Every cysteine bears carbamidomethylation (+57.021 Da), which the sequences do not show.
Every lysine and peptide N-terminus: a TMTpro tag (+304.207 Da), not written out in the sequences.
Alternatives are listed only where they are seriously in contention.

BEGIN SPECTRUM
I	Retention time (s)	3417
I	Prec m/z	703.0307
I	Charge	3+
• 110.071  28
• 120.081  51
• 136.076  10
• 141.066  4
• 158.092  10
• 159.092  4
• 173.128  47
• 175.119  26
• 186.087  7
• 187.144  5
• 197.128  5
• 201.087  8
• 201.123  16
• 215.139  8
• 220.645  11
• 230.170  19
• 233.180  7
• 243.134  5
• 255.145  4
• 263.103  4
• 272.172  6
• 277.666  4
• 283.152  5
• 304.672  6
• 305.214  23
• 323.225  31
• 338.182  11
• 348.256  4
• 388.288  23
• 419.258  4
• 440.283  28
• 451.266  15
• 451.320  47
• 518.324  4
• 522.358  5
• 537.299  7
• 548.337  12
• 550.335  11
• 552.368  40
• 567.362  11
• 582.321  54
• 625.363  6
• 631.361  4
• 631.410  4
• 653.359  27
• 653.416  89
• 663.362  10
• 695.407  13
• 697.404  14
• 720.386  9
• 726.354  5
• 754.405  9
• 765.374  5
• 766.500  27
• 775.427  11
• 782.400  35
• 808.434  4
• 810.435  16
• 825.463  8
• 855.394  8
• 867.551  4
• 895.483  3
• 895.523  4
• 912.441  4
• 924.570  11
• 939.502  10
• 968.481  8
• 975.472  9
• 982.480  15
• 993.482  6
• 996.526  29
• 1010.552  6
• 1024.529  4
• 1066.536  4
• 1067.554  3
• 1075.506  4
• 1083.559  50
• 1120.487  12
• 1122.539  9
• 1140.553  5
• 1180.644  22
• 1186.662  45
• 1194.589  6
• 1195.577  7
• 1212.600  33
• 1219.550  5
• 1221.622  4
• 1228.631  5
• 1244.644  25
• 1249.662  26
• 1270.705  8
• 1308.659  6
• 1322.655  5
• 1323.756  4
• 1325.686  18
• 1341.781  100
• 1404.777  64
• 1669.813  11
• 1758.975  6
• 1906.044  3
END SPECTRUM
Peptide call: YNAELESGNQFVLYR
ID confidence: confident, 99%
Close rivals: none close
Mods: only the fixed ones
Intensity explained: 34%
Bond coverage: 13 of 14
Precursor neutral mass: 2106.070 Da
Order not fixed by the main ion series: Y1-N2
Ion assignments:
  120.081 imm F
  136.076 imm Y
  158.092 y1-NH3
  175.119 y1
  305.214 intact tag
  338.182 y2
  440.283 a1
  451.266 y3
  550.335 y4
  582.321 b2
  625.363 a3
  653.359 b3
  697.404 y5
  754.405 a4
  765.374 b4-NH3
  782.400 b4
  808.434 y6-NH3
  825.463 y6
  895.483 b5
  939.502 y7
  996.526 y8
  1024.529 b6
  1066.536 y9-NH3
  1083.559 y9
  1194.589 y10-H2O
  1195.577 y10-NH3
  1212.600 y10
  1308.659 y11-NH3
  1325.686 y11

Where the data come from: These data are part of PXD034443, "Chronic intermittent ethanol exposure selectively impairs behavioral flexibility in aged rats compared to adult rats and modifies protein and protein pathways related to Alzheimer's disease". The analysed material came from Rattus norvegicus. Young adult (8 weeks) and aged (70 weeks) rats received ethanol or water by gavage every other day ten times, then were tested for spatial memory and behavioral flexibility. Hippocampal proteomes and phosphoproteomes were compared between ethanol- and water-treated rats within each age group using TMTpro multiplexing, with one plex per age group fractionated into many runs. Conditions of this sample: material: hippocampus; time: young adult (8 weeks old at start); tmt mix: ethanol gavage and water gavage rats; fraction: 24. Enzyme used for proteolysis: trypsin. The instrument was Q Exactive HF.